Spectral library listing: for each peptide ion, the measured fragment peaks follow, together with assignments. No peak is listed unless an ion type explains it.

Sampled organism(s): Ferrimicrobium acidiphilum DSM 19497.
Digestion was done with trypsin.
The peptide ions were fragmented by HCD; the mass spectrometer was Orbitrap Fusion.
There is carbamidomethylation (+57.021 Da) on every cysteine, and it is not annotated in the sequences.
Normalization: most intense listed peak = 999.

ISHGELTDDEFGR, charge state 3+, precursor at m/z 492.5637
175.119 : 101 <y1>
217.082 : 141 <internal-TD>
225.098 : 70 <internal-SH>
231.061 : 67 <internal-DD>
232.141 : 360 <y2>
245.077 : 69 <internal-DE>
332.111 : 82 <internal-TDD>
338.182 : 73 <b3>
360.105 : 54 <internal-DDE>
360.688 : 67 <b7-18^2>
362.183 : 53 <y3-17>
369.694 : 68 <b7^2>
379.210 : 999 <y3>
395.204 : 63 <b4>
411.166 : 119 <internal-SHGE>
418.202 : 54 <b8-18^2>
490.243 : 164 <y4-18>
496.254 : 94 <a5>
506.238 : 77 <b5-18>
508.253 : 623 <y4>
524.248 : 583 <b5>
605.270 : 74 <y5-18>
609.338 : 97 <a6>
623.280 : 765 <y5>
637.332 : 492 <b6>
720.376 : 104 <b7-18>
738.309 : 897 <y6>
821.344 : 83 <y7-18>
839.357 : 212 <y7>
853.409 : 153 <b8>
968.435 : 214 <b9>
1097.477 : 83 <b10>
Confidence in the match: near certain

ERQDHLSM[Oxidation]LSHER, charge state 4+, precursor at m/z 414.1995
175.119 : 218 <y1>
221.114 : 314 <y3^2>
264.630 : 139 <y4^2>
304.163 : 490 <y2>
321.173 : 135 <y5^2>
333.652 : 598 <b5^2>
390.194 : 198 <b6^2>
398.201 : 981 <p-64^4>
398.452 : 999 <p-64^4 13C>
405.195 : 188 <b10^3>
406.207 : 484 <y7-64^2>
409.698 : 523 <p-18^4>
409.946 : 128 <p-17^4>
424.706 : 353 <b7-18^2>
433.712 : 502 <b7^2>
438.206 : 280 <y7^2>
441.222 : 831 <y3>
494.751 : 233 <y8^2>
498.224 : 319 <b8-18^2>
507.229 : 306 <b8^2>
511.229 : 173 <b4-18>
528.255 : 831 <y4>
529.243 : 648 <b4>
641.339 : 428 <y5>
648.287 : 165 <b5-18>
666.299 : 669 <b5>
811.407 : 127 <y7-64>
Confidence in the match: near certain

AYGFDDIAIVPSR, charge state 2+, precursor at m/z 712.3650
136.075 : 261 <imm. Y>
175.118 : 60 <y1>
177.102 : 63 <internal-GF-28>
205.097 : 38 <internal-GF>
207.113 : 488 <a2>
235.108 : 238 <b2>
292.130 : 240 <b3>
320.123 : 46 <internal-GFD>
342.177 : 83 <y3-17>
359.204 : 683 <y3>
378.129 : 30 <internal-FDD>
415.184 : 32 <internal-DDIA>
435.153 : 93 <internal-GFDD>
458.273 : 539 <y4>
483.188 : 71 <internal-YGFD>
554.225 : 51 <b5>
571.357 : 428 <y5>
642.395 : 960 <y6>
651.242 : 62 <b6-18>
669.257 : 55 <b6>
754.341 : 44 <a7>
755.478 : 370 <y7>
764.326 : 36 <b7-18>
782.340 : 54 <b7>
853.376 : 81 <b8>
870.506 : 388 <y8>
985.531 : 743 <y9>
1132.602 : 206 <y10>
1189.621 : 999 <y11>
Confidence in the match: near certain